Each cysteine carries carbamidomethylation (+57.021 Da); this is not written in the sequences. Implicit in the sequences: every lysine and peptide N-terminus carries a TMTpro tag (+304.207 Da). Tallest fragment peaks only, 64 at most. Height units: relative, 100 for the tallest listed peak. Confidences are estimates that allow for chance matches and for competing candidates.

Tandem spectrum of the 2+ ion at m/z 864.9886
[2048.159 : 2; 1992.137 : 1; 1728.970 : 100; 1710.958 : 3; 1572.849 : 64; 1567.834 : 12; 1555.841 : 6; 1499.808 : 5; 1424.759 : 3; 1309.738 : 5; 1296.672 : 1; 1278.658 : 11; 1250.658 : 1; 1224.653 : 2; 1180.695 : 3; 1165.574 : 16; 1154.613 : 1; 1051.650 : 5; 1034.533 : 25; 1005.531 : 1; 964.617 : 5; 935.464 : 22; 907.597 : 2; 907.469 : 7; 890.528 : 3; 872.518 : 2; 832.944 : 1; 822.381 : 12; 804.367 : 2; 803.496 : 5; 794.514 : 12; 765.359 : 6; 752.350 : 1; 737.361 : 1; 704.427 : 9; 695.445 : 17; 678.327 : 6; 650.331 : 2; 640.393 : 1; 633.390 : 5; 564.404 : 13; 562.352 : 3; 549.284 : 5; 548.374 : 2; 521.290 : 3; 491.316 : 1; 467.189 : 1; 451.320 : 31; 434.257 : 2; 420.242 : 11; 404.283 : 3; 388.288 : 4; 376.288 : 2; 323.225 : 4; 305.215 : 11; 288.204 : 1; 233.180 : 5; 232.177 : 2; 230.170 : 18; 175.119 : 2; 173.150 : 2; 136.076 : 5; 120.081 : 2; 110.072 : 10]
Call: DEESGIVMLK, 0.99
PTMs: only the fixed ones; Formula: C63[13C]14H131N13[15N]4O24S; Theoretical neutral mass: 1727.9625 Da; Source protein: Spectrin beta chain, erythrocytic-like (LOC103067093, A0A9F2WA83); Location: 1341-1350; Species: Python bivittatus; Neutral mass: 1727.963 Da; Order not shown by the fragments: none
Labelled peaks: {"y1 +K": 451.320, "y2 +L": 564.404, "y3 +M": 695.445, "y4 +V": 794.514, "y5 +I": 907.597, "y6 +G": 964.617, "y7 +S": 1051.650, "y8 +E": 1180.695, "y9 +E": 1309.738, "b1 +D": 420.242, "b2 +E": 549.284, "b3 +E": 678.327, "b4 +S": 765.359, "b5 +G": 822.381, "b6 +I": 935.464, "b7 +V": 1034.533, "b8 +M": 1165.574, "b9 +L": 1278.658, "b5-H2O": 804.367, "a2": 521.290, "a3": 650.331, "a4": 737.361, "a6": 907.469, "a9": 1250.658, "precursor": 1728.970, "tag ion": 305.215}

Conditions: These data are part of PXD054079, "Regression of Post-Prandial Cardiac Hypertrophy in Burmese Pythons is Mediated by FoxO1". This sample is of Python bivittatus origin. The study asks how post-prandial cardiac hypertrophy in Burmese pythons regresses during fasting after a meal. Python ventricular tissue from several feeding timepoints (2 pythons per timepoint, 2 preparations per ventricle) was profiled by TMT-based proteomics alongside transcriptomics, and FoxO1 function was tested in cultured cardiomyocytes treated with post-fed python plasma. The protease here was trypsin. The instrument in this experiment was Q Exactive HF-X. Peaks come from MaxQuant's processed lists, in which most multiply charged fragments are given as 1+.